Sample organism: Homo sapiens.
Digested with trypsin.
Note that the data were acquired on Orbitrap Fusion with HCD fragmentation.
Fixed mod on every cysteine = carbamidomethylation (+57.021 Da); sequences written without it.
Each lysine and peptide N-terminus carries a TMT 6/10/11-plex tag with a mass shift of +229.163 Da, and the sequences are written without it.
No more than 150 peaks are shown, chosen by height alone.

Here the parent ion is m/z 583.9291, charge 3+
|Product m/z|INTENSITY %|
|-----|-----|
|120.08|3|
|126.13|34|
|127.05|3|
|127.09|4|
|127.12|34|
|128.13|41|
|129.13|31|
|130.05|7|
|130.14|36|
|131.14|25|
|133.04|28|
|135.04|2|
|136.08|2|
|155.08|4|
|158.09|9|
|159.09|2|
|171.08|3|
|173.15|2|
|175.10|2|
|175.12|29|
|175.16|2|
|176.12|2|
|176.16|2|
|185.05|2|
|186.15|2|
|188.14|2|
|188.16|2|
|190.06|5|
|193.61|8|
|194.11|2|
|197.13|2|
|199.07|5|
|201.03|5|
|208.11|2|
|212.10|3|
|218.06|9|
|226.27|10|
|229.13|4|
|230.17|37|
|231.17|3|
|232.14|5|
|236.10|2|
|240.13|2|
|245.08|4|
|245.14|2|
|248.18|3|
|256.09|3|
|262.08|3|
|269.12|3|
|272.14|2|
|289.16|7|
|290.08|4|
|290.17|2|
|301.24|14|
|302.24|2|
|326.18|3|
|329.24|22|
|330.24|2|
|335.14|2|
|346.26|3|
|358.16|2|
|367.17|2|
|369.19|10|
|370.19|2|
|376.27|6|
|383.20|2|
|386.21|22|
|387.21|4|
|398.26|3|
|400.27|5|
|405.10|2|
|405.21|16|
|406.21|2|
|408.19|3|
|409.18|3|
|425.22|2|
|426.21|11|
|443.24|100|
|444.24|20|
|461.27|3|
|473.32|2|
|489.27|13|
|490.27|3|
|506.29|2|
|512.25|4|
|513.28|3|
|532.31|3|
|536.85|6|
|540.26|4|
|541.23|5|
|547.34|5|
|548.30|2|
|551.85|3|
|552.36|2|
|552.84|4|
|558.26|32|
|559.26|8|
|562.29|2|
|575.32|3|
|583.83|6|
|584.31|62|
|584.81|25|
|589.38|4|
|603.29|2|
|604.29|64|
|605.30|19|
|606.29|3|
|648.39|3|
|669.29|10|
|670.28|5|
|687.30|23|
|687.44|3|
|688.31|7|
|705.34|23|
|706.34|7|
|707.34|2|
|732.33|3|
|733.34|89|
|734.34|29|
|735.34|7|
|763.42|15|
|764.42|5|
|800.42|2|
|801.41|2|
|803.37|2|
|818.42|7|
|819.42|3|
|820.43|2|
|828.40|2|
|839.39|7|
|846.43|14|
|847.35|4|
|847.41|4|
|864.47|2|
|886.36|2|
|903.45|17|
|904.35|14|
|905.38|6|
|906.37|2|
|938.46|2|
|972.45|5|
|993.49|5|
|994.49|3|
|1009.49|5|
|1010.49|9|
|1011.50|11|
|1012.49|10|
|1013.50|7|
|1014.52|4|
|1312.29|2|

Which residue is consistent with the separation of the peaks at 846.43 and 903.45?
Measured gap 57.02 versus residue mass 57.02: a match to glycine (G).

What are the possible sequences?
#1 VCDELGCEN(+0.98)GPGGR	99%

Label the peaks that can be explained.
y1 at 175.12 | y2 at 232.14 | y3 at 289.16 | y4 at 386.21 | y4 2+ at 193.61 | y5 at 443.24 | y6 at 558.26 | y7 at 687.30 | b1 at 329.24 | b2 at 489.27 | b3 at 604.29 | b4 at 733.34 | b5 at 846.43 | b6 at 903.45 | y1-NH3 at 158.09 | y3-NH3 at 272.14 | y4-NH3 at 369.19 | y5-NH3 at 426.21 | y6-NH3 at 541.23 | y7-H2O at 669.29 | y7-NH3 at 670.28 | b5-H2O at 828.40 | a1 at 301.24 | a2 at 461.27 | a4 at 705.34 | a5 at 818.42 | int. GP-CO at 127.09 | int. GP at 155.08 | int. GC-CO at 190.06 | int. GPG at 212.10 | int. GC at 218.06 | int. DE at 245.08 | int. CE-CO at 262.08 | int. GPGG at 269.12 | int. CE at 290.08 | int. DEL at 358.16 | int. CDE at 405.10 | immonium C(cam) at 133.04 | tag ion at 230.17 | reporter ion at 126.13 | reporter ion at 127.12 | reporter ion at 128.13 | reporter ion at 129.13 | reporter ion at 130.14 | reporter ion at 131.14 | y1-NH3 13C at 159.09 | y1 13C at 176.12 | y4 2+ 13C at 194.11 | tag ion 13C at 231.17 | y3 13C at 290.17 | a1 13C at 302.24 | b1 13C at 330.24 | y4-NH3 13C at 370.19 | y4 13C at 387.21 | y5 13C at 444.24 | b2 13C at 490.27 | y6 13C at 559.26 | b3 13C at 605.30 | b4 13C at 734.34 | b4 13C2 at 735.34 | a5 13C at 819.42 | a5 13C2 at 820.43

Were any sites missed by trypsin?
No, none.

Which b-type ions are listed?
b1, b2, b3, b4, b5 and b6.

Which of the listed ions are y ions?
y1, y2, y3, y4, y5, y6 and y7.

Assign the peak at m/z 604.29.
That peak, m/z 604.29, is b3: the first 3 residues (VCD), charge 1+.